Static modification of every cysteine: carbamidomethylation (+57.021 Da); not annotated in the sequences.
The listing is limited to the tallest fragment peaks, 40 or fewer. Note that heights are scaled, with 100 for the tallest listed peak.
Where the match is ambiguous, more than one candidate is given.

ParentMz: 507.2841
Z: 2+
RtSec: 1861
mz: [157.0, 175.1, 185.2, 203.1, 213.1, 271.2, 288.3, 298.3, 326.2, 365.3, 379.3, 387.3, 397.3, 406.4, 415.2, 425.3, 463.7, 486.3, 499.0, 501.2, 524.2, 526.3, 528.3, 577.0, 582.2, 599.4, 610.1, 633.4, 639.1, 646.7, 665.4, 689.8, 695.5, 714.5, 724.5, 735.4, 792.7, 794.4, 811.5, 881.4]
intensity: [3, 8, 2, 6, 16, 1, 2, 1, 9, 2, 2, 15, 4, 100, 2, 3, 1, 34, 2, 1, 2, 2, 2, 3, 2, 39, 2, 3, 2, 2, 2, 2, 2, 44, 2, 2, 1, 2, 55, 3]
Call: SDPDIVVLR - 99%
Formula: C44H76N12O15; Calculated mass: 1012.5553 Da; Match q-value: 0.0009; Neutral mass: 1012.554 Da; Order taken from the database: S1-D2, L8-R9
Peak identities: 288.3 y2, 387.3 y3, 486.3 y4, 599.4 y5, 714.5 y6, 811.5 y7, 406.4 y7(2+), 203.1 b2, 415.2 b4, 528.3 b5, 157.0 y1-H2O, 185.2 b2-H2O

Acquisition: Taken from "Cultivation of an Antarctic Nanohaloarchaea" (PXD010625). Recorded for this sample: run type: fraction series; organism: Candidatus Nanohaloarchaeum antarcticus with Halorubrum lacusprofundi (enrichment co-culture); material: cells (whole cell protein extract); extract: SDS-PAGE gel slice, in-gel trypsin digest; fraction: gel slice below 52 kDa. The digest was prepared with trypsin. Spectra were acquired on Orbitrap Fusion Lumos. Fragment m/z values are accurate only to about 0.5.